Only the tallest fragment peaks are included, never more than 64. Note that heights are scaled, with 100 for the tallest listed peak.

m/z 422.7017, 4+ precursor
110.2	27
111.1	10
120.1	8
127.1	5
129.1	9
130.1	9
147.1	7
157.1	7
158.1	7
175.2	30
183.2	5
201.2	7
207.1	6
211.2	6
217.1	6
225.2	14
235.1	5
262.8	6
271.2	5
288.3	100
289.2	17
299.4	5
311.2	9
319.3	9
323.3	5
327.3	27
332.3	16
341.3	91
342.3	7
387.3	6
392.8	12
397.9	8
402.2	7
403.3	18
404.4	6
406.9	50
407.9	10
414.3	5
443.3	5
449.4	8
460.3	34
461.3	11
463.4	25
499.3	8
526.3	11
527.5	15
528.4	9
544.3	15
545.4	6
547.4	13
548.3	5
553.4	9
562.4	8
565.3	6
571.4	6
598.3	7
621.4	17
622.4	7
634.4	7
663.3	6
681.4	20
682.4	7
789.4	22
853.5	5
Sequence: HSFATHMLESSGDLR
Estimated probability: 99%
Modifications: none; Chemical formula: C71H110N22O24S; Calculated mass: 1686.7784 Da; Matched intensity: 62%; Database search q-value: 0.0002; Order not shown by the fragments: H1-S2, F3-T5
Peaks accounted for:
- 175.2: y1
- 288.3: y2
- 403.3: y3
- 460.3: y4
- 547.4: y5
- 634.4: y6
- 225.2: b2
- 544.3: b5
- 681.4: b6
- 341.3: b6(2+)
- 406.9: b7(2+)
- 463.4: b8(2+)
- 571.4: b10(2+)
- 157.1: y1-H2O
- 271.2: y2-NH3
- 207.1: b2-H2O
- 526.3: b5-H2O
- 663.3: b6-H2O
- 397.9: b7-H2O(2+)
- 562.4: b10-H2O(2+)
- 110.2: immonium H
- 120.1: immonium F
- 404.4: y3 13C
- 461.3: y4 13C
- 545.4: b5 13C
- 548.3: y5 13C
- 682.4: b6 13C

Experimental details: Enzyme: trypsin. Measured on Orbitrap Fusion (HCD). Low-resolution MS/MS; allow 0.5 m/z on fragment masses.